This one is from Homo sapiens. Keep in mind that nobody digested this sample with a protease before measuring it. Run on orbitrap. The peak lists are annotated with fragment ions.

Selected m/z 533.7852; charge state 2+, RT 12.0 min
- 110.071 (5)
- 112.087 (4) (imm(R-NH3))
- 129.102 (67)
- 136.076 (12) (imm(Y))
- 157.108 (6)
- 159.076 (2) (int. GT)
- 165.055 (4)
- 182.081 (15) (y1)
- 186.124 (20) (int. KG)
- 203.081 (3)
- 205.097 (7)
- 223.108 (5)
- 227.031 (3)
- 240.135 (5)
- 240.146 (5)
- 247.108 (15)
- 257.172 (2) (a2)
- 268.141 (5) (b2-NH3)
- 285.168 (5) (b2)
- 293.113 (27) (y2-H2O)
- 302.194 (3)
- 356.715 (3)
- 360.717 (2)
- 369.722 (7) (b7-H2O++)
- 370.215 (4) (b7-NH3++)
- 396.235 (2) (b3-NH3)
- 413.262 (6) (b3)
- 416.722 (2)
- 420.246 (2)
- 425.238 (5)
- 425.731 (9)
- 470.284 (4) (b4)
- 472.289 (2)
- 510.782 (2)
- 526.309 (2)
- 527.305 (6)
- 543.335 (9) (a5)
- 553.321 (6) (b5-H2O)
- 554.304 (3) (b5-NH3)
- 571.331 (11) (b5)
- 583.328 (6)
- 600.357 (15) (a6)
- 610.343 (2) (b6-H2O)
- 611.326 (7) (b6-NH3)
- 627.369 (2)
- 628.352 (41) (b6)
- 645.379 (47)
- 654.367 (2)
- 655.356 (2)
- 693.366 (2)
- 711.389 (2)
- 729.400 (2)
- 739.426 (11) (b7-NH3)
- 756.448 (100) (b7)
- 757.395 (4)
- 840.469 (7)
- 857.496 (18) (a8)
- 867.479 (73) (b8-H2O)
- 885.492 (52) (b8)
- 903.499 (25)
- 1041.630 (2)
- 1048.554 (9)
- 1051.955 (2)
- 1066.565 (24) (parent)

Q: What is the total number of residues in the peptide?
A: The peptide has 9 residues.

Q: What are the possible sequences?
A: RQKGTGKEY, 99%